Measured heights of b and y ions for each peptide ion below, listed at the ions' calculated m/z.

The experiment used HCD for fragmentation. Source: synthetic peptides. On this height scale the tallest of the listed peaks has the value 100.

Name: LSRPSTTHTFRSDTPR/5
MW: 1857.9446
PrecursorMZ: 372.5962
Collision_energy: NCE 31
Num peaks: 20
175.119 27 y(1)
201.123 3 b(2)
272.172 16 y(2)
366.193 4 y(6)^2+
372.856 24 y(9)^3+
373.219 49 y(3)
406.539 2 y(10)^3+
439.728 21 y(7)^2+
440.221 14 y(11)^3+
440.735 4 b(8)^2+
469.232 5 y(12)^3+
490.251 100 y(8)^2+
491.259 18 b(9)^2+
496.251 2 b(13)^3+
501.583 3 y(13)^3+
558.781 38 y(9)^2+
575.278 10 y(5)
609.305 11 y(10)^2+
659.829 4 y(11)^2+
703.345 9 y(12)^2+

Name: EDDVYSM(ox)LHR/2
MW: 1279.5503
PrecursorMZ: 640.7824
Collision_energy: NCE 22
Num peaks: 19
175.119 25 y(1)
245.077 6 b(2)
312.178 18 y(2)
360.104 36 b(3)
411.700 8 y(6)^2+
425.262 11 y(3)
459.172 28 b(4)
461.234 20 y(7)^2+
518.748 40 y(8)^2+
572.297 8 y(4)
576.261 15 y(9)^2+
659.329 61 y(5)
709.268 3 b(6)
822.393 100 y(6)
856.303 2 b(7)
921.461 13 y(7)
969.387 4 b(8)
1036.488 9 y(8)
1106.446 15 b(9)

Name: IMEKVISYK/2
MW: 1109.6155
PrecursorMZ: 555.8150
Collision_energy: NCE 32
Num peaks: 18
147.113 34 y(1)
245.132 35 b(2)
310.176 17 y(2)
369.231 6 y(6)^2+
374.174 8 b(3)
397.208 40 y(3)
433.753 11 y(7)^2+
499.273 96 y(8)^2+
502.269 6 b(4)
510.292 34 y(4)
601.338 20 b(5)
609.361 36 y(5)
714.422 6 b(6)
737.456 40 y(6)
801.454 6 b(7)
866.498 100 y(7)
964.517 3 b(8)
997.539 47 y(8)

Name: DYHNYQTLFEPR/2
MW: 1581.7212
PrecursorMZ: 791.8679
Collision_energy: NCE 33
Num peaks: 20
175.119 10 y(1)
272.172 100 y(2)
401.214 11 y(3)
416.156 62 b(3)
530.199 30 b(4)
548.283 16 y(4)
652.823 44 y(10)^2+
661.367 12 y(5)
693.263 11 b(5)
734.354 6 y(11)^2+
762.414 25 y(6)
821.321 6 b(6)
890.473 31 y(7)
922.369 4 b(7)
1035.453 3 b(8)
1053.536 39 y(8)
1167.579 58 y(9)
1182.521 2 b(9)
1304.638 3 y(10)
1311.564 3 b(10)

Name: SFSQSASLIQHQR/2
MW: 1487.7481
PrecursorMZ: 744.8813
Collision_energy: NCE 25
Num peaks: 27
175.119 13 y(1)
235.108 29 b(2)
303.178 26 y(2)
322.140 8 b(3)
440.236 38 y(3)
450.198 7 b(4)
476.770 2 y(8)^2+
520.286 9 y(9)^2+
537.230 10 b(5)
568.295 59 y(4)
584.315 24 y(10)^2+
608.267 7 b(6)
627.831 100 y(11)^2+
681.379 43 y(5)
695.299 4 b(7)
701.365 9 y(12)^2+
794.463 25 y(6)
808.384 6 b(8)
881.495 61 y(7)
921.468 7 b(9)
952.532 37 y(8)
1039.564 47 y(9)
1049.526 3 b(10)
1167.623 8 y(10)
1186.585 9 b(11)
1254.655 14 y(11)
1314.644 7 b(12)

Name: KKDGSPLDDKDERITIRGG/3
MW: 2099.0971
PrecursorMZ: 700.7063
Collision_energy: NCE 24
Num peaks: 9
129.102 29 b(2)^2+
257.197 14 b(2)
451.264 100 y(8)^2+
572.825 43 y(10)^2+
630.339 29 y(11)^2+
792.921 29 y(14)^2+
864.947 29 y(16)^2+
922.461 57 y(17)^2+
986.508 14 y(18)^2+

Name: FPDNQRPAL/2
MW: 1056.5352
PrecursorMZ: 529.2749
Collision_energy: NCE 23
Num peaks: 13
132.102 3 y(1)
245.128 9 b(2)
300.192 9 y(3)
360.155 4 b(3)
407.214 3 y(7)^2+
455.741 100 y(8)^2+
463.728 6 b(8)^2+
474.198 3 b(4)
584.352 4 y(5)
698.394 8 y(6)
758.358 6 b(6)
813.421 31 y(7)
910.474 12 y(8)

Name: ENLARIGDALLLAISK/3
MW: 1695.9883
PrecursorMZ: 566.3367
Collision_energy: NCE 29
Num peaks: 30
147.113 5 y(1)
234.145 27 y(2)
244.093 20 b(2)
266.179 3 y(5)^2+
322.721 8 y(6)^2+
347.229 16 y(3)
357.177 4 b(3)
379.263 4 y(7)^2+
418.266 45 y(4)
470.746 6 b(9)^2+
527.288 3 b(10)^2+
531.350 87 y(5)
583.830 3 b(11)^2+
584.315 5 b(5)
635.398 16 y(12)^2+
640.372 2 b(12)^2+
644.434 100 y(6)
670.917 62 y(13)^2+
697.399 3 b(6)
727.459 55 y(14)^2+
757.518 21 y(7)
784.480 13 y(15)^2+
828.555 7 y(8)
869.448 4 b(8)
940.485 15 b(9)
943.582 5 y(9)
1000.604 6 y(10)
1053.569 10 b(10)
1113.688 1 y(11)
1166.653 3 b(11)